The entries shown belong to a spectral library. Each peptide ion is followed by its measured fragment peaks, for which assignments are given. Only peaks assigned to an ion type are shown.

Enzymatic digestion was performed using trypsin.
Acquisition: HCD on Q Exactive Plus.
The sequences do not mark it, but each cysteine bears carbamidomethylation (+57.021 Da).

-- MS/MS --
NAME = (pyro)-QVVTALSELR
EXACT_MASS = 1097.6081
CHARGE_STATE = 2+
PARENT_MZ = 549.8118
# Mass|I(rel)|assignment
86.097|1.000|Imm-L/I
393.213|0.492|b_4-H2O
617.361|0.437|y_5
504.277|0.343|y_4
688.398|0.319|y_6
789.443|0.299|y_7
175.119|0.297|y_1
288.202|0.292|y_2
183.113|0.212|a_2
201.123|0.175|VT internal
464.250|0.143|b_5-H2O
84.045|0.131|a_1
173.129|0.128|VT-CO internal
145.097|0.127|TA-CO internal
310.175|0.115|b_3
411.223|0.110|b_4
102.055|0.098|Imm-E
173.092|0.087|TA internal
101.071|0.084|Imm-Q
282.181|0.070|a_3
417.246|0.066|y_3
Chance of being right: 99%

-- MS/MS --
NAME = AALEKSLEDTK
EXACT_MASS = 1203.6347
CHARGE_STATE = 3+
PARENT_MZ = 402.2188
# Mass|I(rel)|assignment
86.097|1.000|Imm-L/I
129.102|0.543|y_1-H2O
115.087|0.349|a_2
84.081|0.341|Imm-K-NH3
248.160|0.246|y_2
147.113|0.170|y_1
143.081|0.150|b_2
84.045|0.098|Imm-E-H2O
692.348|0.096|y_6
130.087|0.088|y_1-NH3
102.056|0.074|Imm-E
88.040|0.050|Imm-D
820.432|0.049|y_7
674.330|0.023|y_6-H2O
Chance of being right: 99%

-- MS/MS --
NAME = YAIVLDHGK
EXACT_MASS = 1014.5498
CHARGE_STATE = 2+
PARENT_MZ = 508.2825
# Mass|I(rel)|assignment
86.097|1.000|Imm-L/I
136.076|0.838|Imm-Y
207.113|0.451|a_2
235.107|0.402|b_2
341.193|0.225|y_3
668.372|0.206|y_6
72.081|0.191|Imm-V
110.072|0.174|Imm-H
569.304|0.158|y_5
84.081|0.137|Imm-K-NH3
185.165|0.130|IV-CO internal
129.102|0.128|y_1-H2O
781.455|0.117|y_7
456.220|0.088|y_4
204.134|0.071|y_2
157.134|0.068|AI-CO internal
187.108|0.068|y_2-NH3
213.160|0.065|IV internal
852.490|0.065|y_8
147.113|0.059|y_1
348.196|0.058|b_3
253.092|0.042|DH internal
130.086|0.039|y_1-NH3
185.129|0.035|AI internal
88.040|0.034|Imm-D
195.088|0.033|HG internal
465.246|0.033|VLDH internal
Chance of being right: 99%